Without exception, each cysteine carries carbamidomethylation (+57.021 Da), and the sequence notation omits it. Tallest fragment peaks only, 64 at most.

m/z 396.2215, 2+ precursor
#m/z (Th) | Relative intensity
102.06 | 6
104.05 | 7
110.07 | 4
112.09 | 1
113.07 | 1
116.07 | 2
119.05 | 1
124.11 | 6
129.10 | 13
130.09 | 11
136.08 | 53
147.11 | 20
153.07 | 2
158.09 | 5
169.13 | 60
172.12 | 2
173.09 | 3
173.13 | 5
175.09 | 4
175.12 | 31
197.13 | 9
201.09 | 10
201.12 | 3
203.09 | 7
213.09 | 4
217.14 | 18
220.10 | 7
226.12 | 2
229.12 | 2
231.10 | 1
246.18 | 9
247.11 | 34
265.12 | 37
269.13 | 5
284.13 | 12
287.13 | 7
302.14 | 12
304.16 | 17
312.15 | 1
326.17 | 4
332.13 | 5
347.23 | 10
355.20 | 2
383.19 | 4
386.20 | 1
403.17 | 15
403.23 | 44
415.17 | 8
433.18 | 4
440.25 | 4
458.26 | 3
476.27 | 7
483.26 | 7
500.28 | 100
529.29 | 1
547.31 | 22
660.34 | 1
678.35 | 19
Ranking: {"IMAETVK": "99%"}
PTMs: none
Formula: C34H62N8O11S
Calculated monoisotopic mass: 790.4259 Da
Precursor mass error: +3.2 ppm
Share of listed intensity explained: 21%
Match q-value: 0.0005
Order taken from the database: none
Peak labels: 147.11 y1, 246.18 y2, 347.23 y3, 476.27 y4, 547.31 y5, 678.35 y6, 129.10 y1-H2O, 130.09 y1-NH3, 458.26 y4-H2O, 660.34 y6-H2O, 217.14 a2, 102.06 imm E, 104.05 imm M

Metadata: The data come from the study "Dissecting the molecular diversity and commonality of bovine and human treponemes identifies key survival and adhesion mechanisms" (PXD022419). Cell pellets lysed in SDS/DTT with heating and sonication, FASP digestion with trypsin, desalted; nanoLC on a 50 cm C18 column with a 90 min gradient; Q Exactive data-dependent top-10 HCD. The peptides result from digestion with trypsin. Spectra were acquired on Q Exactive.